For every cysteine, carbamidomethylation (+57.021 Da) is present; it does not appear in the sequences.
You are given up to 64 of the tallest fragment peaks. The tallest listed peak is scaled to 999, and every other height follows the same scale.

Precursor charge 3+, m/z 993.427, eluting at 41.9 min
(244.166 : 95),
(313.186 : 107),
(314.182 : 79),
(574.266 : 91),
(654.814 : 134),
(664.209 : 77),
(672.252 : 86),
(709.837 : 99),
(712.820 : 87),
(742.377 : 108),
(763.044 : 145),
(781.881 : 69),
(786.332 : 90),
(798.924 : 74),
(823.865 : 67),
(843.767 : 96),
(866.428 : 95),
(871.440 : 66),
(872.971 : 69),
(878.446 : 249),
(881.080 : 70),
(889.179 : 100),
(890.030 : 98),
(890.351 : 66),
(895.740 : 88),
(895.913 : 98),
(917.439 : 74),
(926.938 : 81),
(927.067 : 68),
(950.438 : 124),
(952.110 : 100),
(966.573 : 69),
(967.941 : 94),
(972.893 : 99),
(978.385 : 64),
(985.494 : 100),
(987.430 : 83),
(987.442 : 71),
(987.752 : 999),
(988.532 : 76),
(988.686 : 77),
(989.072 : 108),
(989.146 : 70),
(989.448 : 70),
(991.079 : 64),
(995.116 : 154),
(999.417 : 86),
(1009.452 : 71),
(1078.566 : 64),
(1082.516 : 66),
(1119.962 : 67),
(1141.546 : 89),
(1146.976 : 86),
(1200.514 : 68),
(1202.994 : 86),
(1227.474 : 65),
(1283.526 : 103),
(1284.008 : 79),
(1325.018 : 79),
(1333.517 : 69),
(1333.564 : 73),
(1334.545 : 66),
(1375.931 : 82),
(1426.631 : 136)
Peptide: QAITCDLCESTEFDKPQCVEYCPK
Chance of being right: 60%
Measured neutral mass: 2977.259 Da
Peaks accounted for:
p-17^3 987.752
y10^2 654.814
b3 313.186
y2 244.166
b5 574.266
y19^2 1202.994
p-18^3 987.430
y21-17^2 1325.018
y21^2 1333.564
y22^3 927.067

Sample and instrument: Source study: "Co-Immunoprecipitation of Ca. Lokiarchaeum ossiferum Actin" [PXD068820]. This sample is of Candidatus Lokiarchaeum ossiferum origin. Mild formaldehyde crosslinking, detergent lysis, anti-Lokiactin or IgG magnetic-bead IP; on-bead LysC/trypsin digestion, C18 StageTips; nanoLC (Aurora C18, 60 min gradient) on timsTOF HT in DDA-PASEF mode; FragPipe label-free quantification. The sample: material: formaldehyde-crosslinked cell lysate; treatment: anti-Lokiactin antibody pull-down; extract: immunoprecipitation, on-bead digest. The protease used was trypsin. The mass spectrometer was timsTOF HT.